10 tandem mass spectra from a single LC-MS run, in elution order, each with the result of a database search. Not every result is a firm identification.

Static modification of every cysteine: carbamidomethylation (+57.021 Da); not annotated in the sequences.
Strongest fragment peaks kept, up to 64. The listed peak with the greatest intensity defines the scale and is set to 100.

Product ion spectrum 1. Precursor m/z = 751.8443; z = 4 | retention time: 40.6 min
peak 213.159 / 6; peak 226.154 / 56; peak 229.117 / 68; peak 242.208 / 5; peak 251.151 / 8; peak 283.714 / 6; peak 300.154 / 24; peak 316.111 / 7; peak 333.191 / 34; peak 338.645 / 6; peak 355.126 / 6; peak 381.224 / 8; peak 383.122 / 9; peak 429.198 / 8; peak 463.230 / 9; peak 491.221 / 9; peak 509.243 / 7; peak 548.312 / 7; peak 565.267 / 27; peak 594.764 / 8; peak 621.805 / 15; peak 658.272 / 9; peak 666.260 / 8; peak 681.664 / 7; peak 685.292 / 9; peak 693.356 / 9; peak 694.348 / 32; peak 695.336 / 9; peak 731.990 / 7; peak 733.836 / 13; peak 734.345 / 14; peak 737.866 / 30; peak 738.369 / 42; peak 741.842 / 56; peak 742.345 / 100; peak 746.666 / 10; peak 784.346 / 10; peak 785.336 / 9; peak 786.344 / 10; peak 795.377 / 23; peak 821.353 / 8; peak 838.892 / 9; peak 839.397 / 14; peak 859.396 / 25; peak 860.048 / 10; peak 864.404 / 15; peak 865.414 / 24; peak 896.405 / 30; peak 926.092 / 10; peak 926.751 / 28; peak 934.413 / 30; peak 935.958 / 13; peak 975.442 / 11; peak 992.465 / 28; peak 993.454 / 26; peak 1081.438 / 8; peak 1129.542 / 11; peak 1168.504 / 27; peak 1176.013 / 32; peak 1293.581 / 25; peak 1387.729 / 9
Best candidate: LDAEPKPCSDTNSDSPDEGLDHNIHIK (very likely)
Mods: only the fixed ones | Cleavages seen: 9 of 26 | Organism: Homo sapiens
Ions assigned:
229.117  b2
300.154  b3
316.111  int(DAE)
381.224  y6++
429.198  b4
463.230  y12+++
491.221  b9-NH3++
685.292  int(PKPCSD)
694.348  y12++
737.866  y13++
738.369  y13++ 13C
784.346  y21+++
795.377  y14++
838.892  y15++
839.397  y15++ 13C
859.396  y23+++
926.092  y25+++
1176.013  y21++

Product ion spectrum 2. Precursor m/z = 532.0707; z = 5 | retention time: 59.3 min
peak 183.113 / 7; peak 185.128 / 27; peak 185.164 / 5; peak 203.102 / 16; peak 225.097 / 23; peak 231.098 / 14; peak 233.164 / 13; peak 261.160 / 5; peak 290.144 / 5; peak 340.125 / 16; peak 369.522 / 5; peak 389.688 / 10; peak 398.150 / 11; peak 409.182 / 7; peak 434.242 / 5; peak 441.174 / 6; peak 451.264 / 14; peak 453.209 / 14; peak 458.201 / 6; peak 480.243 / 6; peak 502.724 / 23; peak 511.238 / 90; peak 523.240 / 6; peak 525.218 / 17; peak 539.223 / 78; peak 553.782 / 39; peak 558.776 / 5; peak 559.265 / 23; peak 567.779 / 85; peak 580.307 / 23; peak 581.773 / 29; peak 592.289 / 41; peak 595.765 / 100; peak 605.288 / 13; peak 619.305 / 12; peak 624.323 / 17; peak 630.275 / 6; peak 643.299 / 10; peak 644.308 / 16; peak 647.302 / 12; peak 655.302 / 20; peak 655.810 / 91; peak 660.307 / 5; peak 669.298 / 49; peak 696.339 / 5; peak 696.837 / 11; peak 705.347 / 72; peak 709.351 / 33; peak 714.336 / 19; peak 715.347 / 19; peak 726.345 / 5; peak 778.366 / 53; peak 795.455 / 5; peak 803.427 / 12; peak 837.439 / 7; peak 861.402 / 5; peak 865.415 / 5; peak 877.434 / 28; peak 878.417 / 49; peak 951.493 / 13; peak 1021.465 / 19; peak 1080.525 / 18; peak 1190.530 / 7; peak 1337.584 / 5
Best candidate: SHDLKPN(+0.98)GGNILVTEENKEEYIR (likely); or SHDLKPNGGN(+0.98)ILVTEENKEEYIR (long shot)
Positional isomers that this scan does not fully resolve.
Organism: Homo sapiens
Ions assigned (first sequence):
203.102  int(TE-CO)
225.097  b2
231.098  int(TE)
340.125  b3
434.242  y3-NH3
441.174  int(PN(+0.98)GGN)
451.264  y3
453.209  b4
502.724  b10-NH3++
511.238  b10++
558.776  b11-H2O++
559.265  b11-NH3++
567.779  b11++
580.307  y4
605.288  y9++
624.323  b12++
647.302  y10-NH3++
655.810  y10++
696.339  y11-H2O++
696.837  y11-NH3++
705.347  y11++
709.351  y5
837.439  y6
951.493  y7
1021.465  b10
1080.525  y8

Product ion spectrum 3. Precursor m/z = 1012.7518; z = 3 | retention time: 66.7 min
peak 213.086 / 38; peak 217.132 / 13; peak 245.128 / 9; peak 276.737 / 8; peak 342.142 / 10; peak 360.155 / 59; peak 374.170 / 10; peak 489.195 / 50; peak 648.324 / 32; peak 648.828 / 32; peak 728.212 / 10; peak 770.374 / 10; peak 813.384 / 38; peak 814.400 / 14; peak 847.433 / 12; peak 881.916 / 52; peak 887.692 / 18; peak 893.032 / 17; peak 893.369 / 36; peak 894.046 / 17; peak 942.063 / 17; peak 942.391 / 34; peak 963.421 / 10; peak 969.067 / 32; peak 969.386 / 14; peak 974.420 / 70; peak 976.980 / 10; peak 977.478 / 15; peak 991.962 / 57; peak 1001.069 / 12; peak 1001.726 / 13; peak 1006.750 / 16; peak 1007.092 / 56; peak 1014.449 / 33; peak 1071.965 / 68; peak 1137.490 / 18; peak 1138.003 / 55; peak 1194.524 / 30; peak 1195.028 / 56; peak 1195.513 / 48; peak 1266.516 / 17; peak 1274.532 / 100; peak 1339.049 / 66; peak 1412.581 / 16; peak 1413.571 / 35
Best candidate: DPFECNMCGYHSQDRYEFSSHITR (very likely)
Mods: only the fixed ones | Cleavages seen: 11 of 23 | Organism: Homo sapiens
Ions assigned:
213.086  b2
217.132  int(PF-CO)
245.128  int(PF)
342.142  b3-H2O
360.155  b3
374.170  int(PFE)
489.195  b4
648.324  y10++
648.828  y10++ 13C
813.384  y13++
847.433  y7
881.916  y14++
893.032  y21+++
893.369  y21+++ 13C
942.063  y22+++
942.391  y22+++ 13C
991.962  y16++
1006.750  precursor-H2O+++
1071.965  y17++
1137.490  y18++
1194.524  y19++
1195.028  y19++ 13C
1274.532  y20++
1339.049  y21++
1412.581  y22++

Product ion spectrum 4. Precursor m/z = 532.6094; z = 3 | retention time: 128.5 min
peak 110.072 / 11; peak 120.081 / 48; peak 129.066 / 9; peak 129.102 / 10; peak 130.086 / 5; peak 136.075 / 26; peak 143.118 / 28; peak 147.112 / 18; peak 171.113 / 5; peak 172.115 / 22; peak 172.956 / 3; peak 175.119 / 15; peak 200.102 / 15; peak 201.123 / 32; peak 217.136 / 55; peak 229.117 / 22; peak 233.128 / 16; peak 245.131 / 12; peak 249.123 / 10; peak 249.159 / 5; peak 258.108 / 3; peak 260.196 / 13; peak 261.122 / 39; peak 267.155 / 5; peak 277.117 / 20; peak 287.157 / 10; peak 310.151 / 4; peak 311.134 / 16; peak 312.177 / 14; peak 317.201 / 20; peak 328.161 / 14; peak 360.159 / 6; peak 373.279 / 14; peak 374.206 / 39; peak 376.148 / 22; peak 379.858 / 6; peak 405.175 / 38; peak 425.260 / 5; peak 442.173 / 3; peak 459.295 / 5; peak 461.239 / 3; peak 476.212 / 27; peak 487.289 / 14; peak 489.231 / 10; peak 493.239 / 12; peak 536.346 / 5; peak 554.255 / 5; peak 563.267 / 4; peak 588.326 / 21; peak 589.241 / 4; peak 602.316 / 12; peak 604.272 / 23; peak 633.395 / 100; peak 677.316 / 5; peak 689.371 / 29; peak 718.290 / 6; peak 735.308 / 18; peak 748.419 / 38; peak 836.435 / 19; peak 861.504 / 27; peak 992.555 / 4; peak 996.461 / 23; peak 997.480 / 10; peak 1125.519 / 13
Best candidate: FEQAQMLDPYLIK (near certain)
Mods: none | Cleavages seen: 11 of 12 | Organism: Homo sapiens
Ions assigned:
120.081  imm F
129.102  y1-H2O
130.086  y1-NH3
136.075  imm Y
147.112  y1
200.102  int(QA)
201.123  int(LD-CO)
229.117  int(LD)
233.128  int(PY-CO)
249.123  a2
258.108  int(EQ)
260.196  y2
261.122  int(PY)
277.117  b2
317.201  y5++
328.161  int(QAQ)
373.279  y3
374.206  int(PYL)
376.148  int(DPY)
405.175  b3
476.212  b4
487.289  int(PYLI)
489.231  int(LDPY)
536.346  y4
604.272  b5
633.395  y5
718.290  b6-NH3
735.308  b6
748.419  y6
861.504  y7
Another precursor seems to contribute: MLDIECFTYLHR/3 at m/z 533.26, with y1 175.119, b2 245.131, y2 312.177, b3 360.159, y3 425.260, y4 588.326, y5 689.371, y6 836.435, y7 996.461

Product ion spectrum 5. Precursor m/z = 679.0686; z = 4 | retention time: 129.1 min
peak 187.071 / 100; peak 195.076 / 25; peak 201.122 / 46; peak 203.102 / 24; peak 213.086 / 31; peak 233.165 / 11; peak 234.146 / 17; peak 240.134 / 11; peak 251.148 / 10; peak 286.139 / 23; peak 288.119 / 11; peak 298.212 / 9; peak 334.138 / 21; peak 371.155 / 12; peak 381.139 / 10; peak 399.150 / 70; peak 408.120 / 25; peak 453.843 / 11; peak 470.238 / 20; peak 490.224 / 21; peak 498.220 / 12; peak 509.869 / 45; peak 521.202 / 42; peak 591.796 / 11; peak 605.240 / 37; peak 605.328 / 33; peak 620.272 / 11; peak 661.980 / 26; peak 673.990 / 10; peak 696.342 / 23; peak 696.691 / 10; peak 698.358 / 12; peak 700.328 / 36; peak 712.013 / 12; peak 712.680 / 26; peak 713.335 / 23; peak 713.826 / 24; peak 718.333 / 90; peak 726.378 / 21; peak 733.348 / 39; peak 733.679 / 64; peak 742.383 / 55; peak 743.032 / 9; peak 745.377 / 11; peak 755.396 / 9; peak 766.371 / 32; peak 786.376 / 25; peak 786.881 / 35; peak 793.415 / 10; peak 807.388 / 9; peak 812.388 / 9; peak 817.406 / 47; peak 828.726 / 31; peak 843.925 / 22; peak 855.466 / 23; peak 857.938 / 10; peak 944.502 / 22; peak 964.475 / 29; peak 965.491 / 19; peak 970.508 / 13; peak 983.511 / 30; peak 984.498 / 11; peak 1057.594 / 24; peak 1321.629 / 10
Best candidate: ETGEVVDCHLSDM(+15.99)LQQLHSVNASK (very likely)
Mods: oxidation on M13 | Cleavages seen: 10 of 23 | Organism: Homo sapiens
Ions assigned:
203.102  a2
213.086  b2-H2O
234.146  y2
286.139  int(GEV)
288.119  b3
399.150  b4-H2O
498.220  b5-H2O
605.328  y6
661.980  y17+++
700.328  y18+++
733.348  y19+++
733.679  y19+++ 13C
742.383  y7
766.371  y20+++
843.925  y15++
855.466  y8

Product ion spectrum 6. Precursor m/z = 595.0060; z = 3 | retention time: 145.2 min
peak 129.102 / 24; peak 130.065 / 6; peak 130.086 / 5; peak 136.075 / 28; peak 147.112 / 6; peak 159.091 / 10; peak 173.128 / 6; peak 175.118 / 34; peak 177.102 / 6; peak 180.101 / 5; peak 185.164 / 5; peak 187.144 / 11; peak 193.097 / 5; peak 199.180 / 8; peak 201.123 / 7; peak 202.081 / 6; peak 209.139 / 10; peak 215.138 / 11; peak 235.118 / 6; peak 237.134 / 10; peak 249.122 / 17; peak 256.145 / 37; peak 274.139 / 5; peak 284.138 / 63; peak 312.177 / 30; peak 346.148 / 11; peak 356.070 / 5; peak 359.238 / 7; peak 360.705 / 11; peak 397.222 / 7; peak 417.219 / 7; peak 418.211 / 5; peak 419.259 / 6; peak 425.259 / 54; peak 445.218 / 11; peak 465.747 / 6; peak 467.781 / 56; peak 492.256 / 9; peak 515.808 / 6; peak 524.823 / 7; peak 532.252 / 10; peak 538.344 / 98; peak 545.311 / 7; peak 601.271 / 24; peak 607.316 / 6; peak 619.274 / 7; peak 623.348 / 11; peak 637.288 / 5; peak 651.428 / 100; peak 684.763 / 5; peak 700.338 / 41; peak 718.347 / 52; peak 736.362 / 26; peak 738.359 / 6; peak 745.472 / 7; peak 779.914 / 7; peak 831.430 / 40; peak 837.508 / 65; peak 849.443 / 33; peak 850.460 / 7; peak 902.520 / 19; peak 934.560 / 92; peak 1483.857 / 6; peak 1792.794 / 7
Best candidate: EPHVSSVLPWIILHR (near certain)
Mods: none | Cleavages seen: 9 of 14 | Organism: Homo sapiens
Ions assigned:
159.091  imm W
175.118  y1
209.139  int(HV-CO)
235.118  int(PH)
237.134  int(HV)
256.145  int(PW-CO)
274.139  int(VSS)
284.138  int(PW)
312.177  y2
346.148  b3-H2O
397.222  int(LPW)
419.259  y6++
425.259  y3
445.218  b4-H2O
467.781  y7++
515.808  y8-NH3++
532.252  b5-H2O
538.344  y4
607.316  int(PHVSSV)
619.274  b6-H2O
637.288  b6
651.428  y5
718.347  b7-H2O
736.362  b7
831.430  b8-H2O
837.508  y6
849.443  b8
934.560  y7

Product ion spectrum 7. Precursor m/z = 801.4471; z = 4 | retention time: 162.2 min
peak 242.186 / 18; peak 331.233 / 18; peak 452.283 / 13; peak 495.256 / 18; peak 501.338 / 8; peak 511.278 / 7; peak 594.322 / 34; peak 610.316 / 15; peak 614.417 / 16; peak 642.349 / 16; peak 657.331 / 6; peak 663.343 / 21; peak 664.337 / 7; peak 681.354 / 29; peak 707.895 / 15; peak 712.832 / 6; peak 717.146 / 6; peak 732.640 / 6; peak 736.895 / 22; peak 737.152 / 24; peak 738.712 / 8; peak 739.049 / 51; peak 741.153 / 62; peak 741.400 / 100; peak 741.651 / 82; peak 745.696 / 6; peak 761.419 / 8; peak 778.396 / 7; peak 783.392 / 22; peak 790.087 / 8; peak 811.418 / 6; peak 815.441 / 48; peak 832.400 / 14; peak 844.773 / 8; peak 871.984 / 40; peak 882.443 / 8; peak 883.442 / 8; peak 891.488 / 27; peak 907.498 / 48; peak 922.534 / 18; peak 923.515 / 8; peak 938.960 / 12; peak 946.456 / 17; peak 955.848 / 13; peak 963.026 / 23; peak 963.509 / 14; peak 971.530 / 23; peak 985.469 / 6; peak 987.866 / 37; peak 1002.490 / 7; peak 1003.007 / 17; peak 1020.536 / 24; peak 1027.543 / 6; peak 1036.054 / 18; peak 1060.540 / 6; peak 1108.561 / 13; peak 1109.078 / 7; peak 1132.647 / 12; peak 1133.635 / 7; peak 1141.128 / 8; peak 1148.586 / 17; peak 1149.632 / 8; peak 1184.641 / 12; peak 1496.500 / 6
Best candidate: LKPPSNVVSPLEQALSQHGAHGNNLIAVLAK (very likely)
Mods: none | Cleavages seen: 13 of 30 | Organism: Homo sapiens
Ions assigned:
242.186  b2
331.233  y3
495.256  int(PPSNV)
501.338  y5
594.322  int(PPSNVV)
614.417  y6
707.895  y14++
741.153  y29++++
741.400  y29++++ 13C
741.651  y29++++ 13C2
790.087  y23+++
815.441  y16++
871.984  y17++
907.498  y18++
922.534  b9
963.026  y19-NH3++
971.530  y19++
987.866  y29+++
1027.543  b20++
1036.054  y20++
1132.647  y11-NH3
1141.128  y22++
1184.641  y23++

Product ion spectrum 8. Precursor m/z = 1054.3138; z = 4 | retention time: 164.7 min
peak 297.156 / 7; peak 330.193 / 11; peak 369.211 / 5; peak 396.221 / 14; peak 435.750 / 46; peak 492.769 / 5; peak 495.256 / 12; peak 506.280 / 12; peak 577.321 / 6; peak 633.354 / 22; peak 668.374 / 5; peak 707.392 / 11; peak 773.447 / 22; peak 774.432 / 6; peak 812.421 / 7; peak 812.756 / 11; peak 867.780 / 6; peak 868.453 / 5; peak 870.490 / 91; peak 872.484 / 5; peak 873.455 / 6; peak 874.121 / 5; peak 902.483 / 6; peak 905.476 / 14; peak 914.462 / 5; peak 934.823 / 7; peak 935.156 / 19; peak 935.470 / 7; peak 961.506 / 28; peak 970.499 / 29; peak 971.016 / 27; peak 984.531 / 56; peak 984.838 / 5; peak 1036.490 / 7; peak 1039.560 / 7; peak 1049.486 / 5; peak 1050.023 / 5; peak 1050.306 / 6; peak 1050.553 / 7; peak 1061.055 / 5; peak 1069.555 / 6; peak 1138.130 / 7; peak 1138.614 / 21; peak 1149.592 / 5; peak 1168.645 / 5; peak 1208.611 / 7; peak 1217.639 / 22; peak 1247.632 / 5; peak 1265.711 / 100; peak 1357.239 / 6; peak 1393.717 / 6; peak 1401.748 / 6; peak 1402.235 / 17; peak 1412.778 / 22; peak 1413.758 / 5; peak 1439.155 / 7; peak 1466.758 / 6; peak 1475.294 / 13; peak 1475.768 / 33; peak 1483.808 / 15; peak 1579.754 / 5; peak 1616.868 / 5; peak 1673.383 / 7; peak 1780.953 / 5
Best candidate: HPISEELETPIKDSHLIPTPQAPSIAFPLANPPVAPHPR (very likely)
Mods: none | Cleavages seen: 14 of 38 | Organism: Homo sapiens
Ions assigned:
297.156  int(PQA)
330.193  b3-H2O
369.211  int(APSI)
396.221  int(PLAN)
435.750  y8++
492.769  y9++
495.256  int(PTPQA)
506.280  y4
577.321  y5
633.354  y12++
773.447  y7
870.490  y8
873.455  b24+++
934.823  b26+++
935.156  b26+++ 13C
961.506  b17-H2O++
970.499  b17++
984.531  y9
1036.490  b9
1061.055  b19-NH3++
1069.555  b19++
1138.130  y22++
1168.645  y11
1208.611  b22-H2O++
1217.639  b22++
1265.711  y12
1357.239  b25-H2O++
1401.748  b26++
1412.778  y13
1466.758  b27-NH3++
1475.294  b27++
1483.808  y14
1780.953  y17

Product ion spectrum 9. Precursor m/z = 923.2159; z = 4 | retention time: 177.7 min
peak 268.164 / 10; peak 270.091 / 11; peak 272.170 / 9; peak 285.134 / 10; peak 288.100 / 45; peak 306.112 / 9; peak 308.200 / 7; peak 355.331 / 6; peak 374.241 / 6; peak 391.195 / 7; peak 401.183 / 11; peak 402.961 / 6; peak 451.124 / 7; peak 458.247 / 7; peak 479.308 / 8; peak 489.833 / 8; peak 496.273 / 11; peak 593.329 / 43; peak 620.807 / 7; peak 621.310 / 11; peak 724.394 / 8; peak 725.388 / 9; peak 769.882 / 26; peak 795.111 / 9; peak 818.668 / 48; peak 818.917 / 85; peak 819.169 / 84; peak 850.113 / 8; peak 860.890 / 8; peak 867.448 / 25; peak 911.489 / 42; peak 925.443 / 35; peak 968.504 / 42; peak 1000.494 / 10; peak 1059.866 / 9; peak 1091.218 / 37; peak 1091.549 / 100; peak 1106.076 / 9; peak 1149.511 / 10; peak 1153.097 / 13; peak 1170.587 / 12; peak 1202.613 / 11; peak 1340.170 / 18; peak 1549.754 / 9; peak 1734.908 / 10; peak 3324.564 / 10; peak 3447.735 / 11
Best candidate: MSSLPPLGLDPATAAAYYHPSYLAPHPFPHPAFR (toss-up)
Ions assigned:
268.164  int(PLG)
288.100  b3-H2O
306.112  b3
401.183  b4-H2O
496.273  int(PLGLD)
593.329  int(PPLGLD)
724.394  y6
818.917  y14++
867.448  y15++
968.504  y8
1091.218  y30+++
1091.549  y30+++ 13C
1202.613  y10
1340.170  y24++

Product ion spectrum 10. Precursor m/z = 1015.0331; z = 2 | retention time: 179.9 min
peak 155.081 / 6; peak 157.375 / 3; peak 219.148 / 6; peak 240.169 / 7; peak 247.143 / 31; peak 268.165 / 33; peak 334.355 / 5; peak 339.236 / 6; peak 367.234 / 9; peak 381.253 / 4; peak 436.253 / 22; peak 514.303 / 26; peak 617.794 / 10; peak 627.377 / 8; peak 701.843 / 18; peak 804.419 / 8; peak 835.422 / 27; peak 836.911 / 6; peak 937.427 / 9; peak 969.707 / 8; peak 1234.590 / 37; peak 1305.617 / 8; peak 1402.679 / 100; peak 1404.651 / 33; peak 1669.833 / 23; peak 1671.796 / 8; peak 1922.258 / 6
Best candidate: VFIPGLPAPSLTMSNTMPR (very likely)
Mods: none | Cleavages seen: 7 of 18 | Organism: Homo sapiens
Ions assigned:
155.081  int(PG)
219.148  a2
247.143  b2
268.165  int(IPG)
436.253  int(PGLPA)
514.303  b5
617.794  y11++
627.377  b6
701.843  y13++
835.422  y16++
937.427  y8
1234.590  y11
1305.617  y12
1402.679  y13
1669.833  y16

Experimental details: Sampled organism(s): Homo sapiens. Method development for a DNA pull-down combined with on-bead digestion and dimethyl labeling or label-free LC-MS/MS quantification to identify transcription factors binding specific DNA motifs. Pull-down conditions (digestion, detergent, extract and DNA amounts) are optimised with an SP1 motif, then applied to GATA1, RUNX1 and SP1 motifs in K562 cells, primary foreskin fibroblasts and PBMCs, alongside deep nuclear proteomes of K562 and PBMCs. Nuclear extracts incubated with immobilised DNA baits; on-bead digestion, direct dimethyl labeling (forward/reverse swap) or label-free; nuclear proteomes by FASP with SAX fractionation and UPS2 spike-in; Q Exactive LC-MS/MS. Conditions of this sample: strain: K562; treatment: none (nuclear proteome); extract: nuclear extract, FASP digest; method: label-free, SAX fractionation; fraction: SAX pH 4. Digestion was done with trypsin. Peptide fragmentation: HCD.